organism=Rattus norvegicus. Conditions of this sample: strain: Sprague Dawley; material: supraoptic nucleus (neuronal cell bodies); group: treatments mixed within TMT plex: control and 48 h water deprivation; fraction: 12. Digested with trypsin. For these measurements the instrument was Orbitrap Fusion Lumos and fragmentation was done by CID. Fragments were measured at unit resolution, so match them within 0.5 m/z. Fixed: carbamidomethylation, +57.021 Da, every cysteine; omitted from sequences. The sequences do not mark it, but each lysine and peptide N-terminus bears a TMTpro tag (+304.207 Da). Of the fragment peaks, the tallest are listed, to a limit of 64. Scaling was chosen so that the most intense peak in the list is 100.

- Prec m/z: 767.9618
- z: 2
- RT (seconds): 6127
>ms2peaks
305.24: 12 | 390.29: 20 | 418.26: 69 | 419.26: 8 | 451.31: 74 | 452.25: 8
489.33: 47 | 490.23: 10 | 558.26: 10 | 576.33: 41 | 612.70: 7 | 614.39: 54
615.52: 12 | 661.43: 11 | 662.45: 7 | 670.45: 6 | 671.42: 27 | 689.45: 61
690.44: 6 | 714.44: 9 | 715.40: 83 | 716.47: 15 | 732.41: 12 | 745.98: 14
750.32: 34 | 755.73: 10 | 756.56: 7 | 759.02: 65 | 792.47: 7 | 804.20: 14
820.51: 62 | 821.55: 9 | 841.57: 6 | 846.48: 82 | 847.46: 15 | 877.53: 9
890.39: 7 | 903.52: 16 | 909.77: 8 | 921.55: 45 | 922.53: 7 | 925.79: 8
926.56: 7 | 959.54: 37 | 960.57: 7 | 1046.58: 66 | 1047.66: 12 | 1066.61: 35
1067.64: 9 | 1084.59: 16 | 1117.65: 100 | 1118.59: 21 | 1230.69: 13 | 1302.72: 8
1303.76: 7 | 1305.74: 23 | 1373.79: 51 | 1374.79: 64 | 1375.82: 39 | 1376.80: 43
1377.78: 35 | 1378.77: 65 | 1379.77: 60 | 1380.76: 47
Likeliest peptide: LASLMTYK
Probability correct: 99%
Calculated monoisotopic mass: 1533.9086 Da
Precursor mass error: +0.3 ppm
Share of listed intensity explained: 65%
Cleavages seen: 7 of 7
Order not shown by the fragments: none
Fragment assignments: 390.29 a1, 418.26 b1, 419.26 b1 iso1, 451.31 y1, 452.25 y1 iso1, 489.33 b2, 490.23 b2 iso1, 558.26 b3-H2O, 576.33 b3, 614.39 y2, 615.52 y2 iso1, 661.43 a4, 671.42 b4-H2O, 689.45 b4, 690.44 b4 iso1, 715.40 y3, 716.47 y3 iso1, 759.02 precursor-H2O++, 792.47 a5, 820.51 b5, 821.55 b5 iso1, 846.48 y4, 847.46 y4 iso1, 903.52 b6-H2O, 921.55 b6, 922.53 b6 iso1, 959.54 y5, 960.57 y5 iso1, 1046.58 y6, 1047.66 y6 iso1, 1066.61 b7-H2O, 1067.64 b7-H2O iso1, 1084.59 b7, 1117.65 y7, 1118.59 y7 iso1